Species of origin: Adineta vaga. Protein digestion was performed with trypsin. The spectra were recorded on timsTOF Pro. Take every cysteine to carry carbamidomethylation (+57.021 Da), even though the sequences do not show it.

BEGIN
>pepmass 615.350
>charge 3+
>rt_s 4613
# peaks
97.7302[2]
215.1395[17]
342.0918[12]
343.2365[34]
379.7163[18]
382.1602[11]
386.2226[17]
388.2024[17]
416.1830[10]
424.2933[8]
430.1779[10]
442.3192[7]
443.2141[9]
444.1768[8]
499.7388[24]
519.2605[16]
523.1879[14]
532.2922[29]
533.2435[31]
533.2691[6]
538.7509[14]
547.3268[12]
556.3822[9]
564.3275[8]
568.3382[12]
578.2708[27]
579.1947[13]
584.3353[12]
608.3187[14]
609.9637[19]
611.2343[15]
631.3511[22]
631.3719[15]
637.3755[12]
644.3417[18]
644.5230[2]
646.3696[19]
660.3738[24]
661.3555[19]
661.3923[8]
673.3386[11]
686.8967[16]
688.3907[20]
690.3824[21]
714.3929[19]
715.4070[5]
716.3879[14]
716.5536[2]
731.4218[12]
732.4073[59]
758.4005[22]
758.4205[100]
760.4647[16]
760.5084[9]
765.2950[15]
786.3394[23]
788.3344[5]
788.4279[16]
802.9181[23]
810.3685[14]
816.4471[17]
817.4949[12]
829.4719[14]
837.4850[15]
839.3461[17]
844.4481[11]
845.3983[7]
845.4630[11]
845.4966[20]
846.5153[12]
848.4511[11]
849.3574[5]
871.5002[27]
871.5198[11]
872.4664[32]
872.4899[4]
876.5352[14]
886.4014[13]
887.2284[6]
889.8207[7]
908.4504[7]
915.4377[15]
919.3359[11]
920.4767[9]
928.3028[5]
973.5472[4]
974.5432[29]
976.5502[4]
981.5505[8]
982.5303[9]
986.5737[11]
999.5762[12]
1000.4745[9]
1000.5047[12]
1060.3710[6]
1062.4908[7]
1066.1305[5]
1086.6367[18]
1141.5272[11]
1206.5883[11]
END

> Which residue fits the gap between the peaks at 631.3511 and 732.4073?
The step is 101.0562; threonine (T) has residue mass 101.0477 and matches it.

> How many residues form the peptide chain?
Its length is 16 residues.

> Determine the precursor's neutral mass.
1843.028 Da, i.e. (m/z − 1.00728) × 3.

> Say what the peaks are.
343.2365 = y3 +PVK; 547.3268 = y5 +GF; 661.3555 = y6 +N; 758.4205 = y7 +P; 379.7163 = y7 2+; 871.5002 = y8 +L; 999.5762 = y9 +Q; 532.2922 = b4; 631.3511 = b5 +V; 732.4073 = b6 +T; 845.4966 = b7 +L; 973.5472 = b8 +Q; 1086.6367 = b9 +L; 644.3417 = y6-NH3; 982.5303 = y9-NH3; 714.3929 = b6-H2O; 817.4949 = a7

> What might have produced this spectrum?
LRDFVTLQLPNGFPVK (confident, 99%)

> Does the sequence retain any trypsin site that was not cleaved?
Missed sites: 1, after R2.

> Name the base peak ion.
Ion: y7. m/z: 758.4205. Corresponds to the last 7 residues (PNGFPVK), charge 1+.